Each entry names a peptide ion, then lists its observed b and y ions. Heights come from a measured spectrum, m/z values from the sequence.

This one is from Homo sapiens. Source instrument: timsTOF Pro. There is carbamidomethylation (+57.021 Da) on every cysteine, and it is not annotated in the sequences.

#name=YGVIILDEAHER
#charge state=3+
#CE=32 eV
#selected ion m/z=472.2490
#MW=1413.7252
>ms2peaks
320.160:10.0 "b(3)"; 378.667:89.0 "y(6)^2+";
512.258:100.0 "y(4)"; 641.300:10.0 "y(5)";
756.327:66.0 "y(6)"; 869.411:71.0 "y(7)";
982.495:58.0 "y(8)"

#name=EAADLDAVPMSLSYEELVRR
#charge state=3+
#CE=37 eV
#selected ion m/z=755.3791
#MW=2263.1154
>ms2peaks
387.151:33.2 "b(4)"; 615.262:29.4 "b(6)";
626.338:63.1 "y(10)^2+"; 740.385:100.0 "y(12)^2+";
789.919:50.2 "y(13)^2+"; 825.438:39.0 "y(14)^2+";
882.951:94.6 "y(15)^2+"; 939.493:42.8 "y(16)^2+";
997.007:74.3 "y(17)^2+"; 1032.525:40.6 "y(18)^2+"

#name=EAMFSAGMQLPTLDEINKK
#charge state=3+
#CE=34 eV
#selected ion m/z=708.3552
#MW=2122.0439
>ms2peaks
389.251:62.8 "y(3)"; 585.840:83.4 "y(10)^2+";
631.377:29.8 "y(5)"; 715.390:67.8 "y(12)^2+";
822.935:100.0 "y(15)^2+"; 896.469:57.0 "y(16)^2+";
953.386:75.2 "b(9)"; 960.536:39.7 "y(8)";
961.989:41.3 "y(17)^2+"; 1057.589:73.5 "y(9)";
1170.673:57.9 "y(10)"; 1621.724:7.4 "b(15)"

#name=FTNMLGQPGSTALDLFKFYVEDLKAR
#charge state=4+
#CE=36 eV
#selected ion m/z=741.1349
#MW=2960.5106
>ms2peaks
244.171:57.8 "y(4)^2+"; 249.123:53.0 "b(2)";
363.166:87.9 "b(3)"; 374.251:32.5 "y(3)";
487.335:16.9 "y(4)"; 494.207:57.8 "b(4)";
602.362:66.8 "y(5)"; 607.291:80.7 "b(5)";
634.854:35.5 "y(10)^2+"; 708.388:36.7 "y(11)^2+";
731.405:36.7 "y(6)"; 822.443:28.9 "y(13)^2+";
830.473:21.1 "y(7)"; 878.985:47.0 "y(14)^2+";
914.504:27.7 "y(15)^2+"; 965.028:58.4 "y(16)^2+";
993.536:89.2 "y(8)"; 1008.544:60.3 "y(17)^2+";
1037.054:59.0 "y(18)^2+"; 1066.530:36.1 "b(19)^2+";
1085.581:100.0 "y(19)^2+"; 1140.605:30.7 "y(9)";
1178.121:48.2 "y(21)^2+"; 1268.700:25.9 "y(10)"

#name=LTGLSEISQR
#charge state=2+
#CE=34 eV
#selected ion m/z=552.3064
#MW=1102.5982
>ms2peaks
385.245:95.8 "b(4)"; 503.294:71.3 "y(4)";
632.336:100.0 "y(5)"; 719.368:77.6 "y(6)";
832.452:44.7 "y(7)"; 889.474:69.1 "y(8)";
990.521:47.9 "y(9)"

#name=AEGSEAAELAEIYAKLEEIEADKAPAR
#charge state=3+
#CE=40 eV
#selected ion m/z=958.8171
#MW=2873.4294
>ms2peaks
345.140:68.0 "b(4)"; 414.246:100.0 "y(4)";
474.183:63.2 "b(5)"; 485.769:64.8 "y(9)^2+";
542.341:56.8 "y(5)"; 616.257:33.6 "b(7)";
745.300:59.2 "b(8)"; 858.384:40.0 "b(9)";
929.421:16.8 "b(10)"; 1009.034:93.6 "y(18)^2+";
1074.023:63.2 "b(20)^2+"; 1201.134:96.0 "y(22)^2+";
1266.621:21.6 "b(24)^2+"; 1337.682:36.8 "y(25)^2+"

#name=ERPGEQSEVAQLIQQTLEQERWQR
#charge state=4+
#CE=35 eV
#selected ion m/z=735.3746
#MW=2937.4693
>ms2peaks
349.167:55.3 "b(6)^2+"; 457.204:39.4 "b(8)^2+";
506.738:44.1 "b(9)^2+"; 542.257:47.9 "b(10)^2+";
572.797:45.8 "y(8)^2+"; 606.286:39.9 "b(11)^2+";
662.828:61.7 "b(12)^2+"; 751.379:37.8 "y(11)^2+";
784.358:45.8 "b(7)"; 807.921:41.0 "y(12)^2+";
864.463:100.0 "y(13)^2+"; 913.401:32.4 "b(8)";
928.492:51.1 "y(14)^2+"; 964.011:34.6 "y(15)^2+";
1012.469:87.7 "b(9)"; 1013.545:35.1 "y(16)^2+";
1083.506:5.3 "b(10)"; 1211.565:26.1 "b(11)";
1278.644:29.8 "y(21)^2+"; 1437.733:24.5 "b(13)"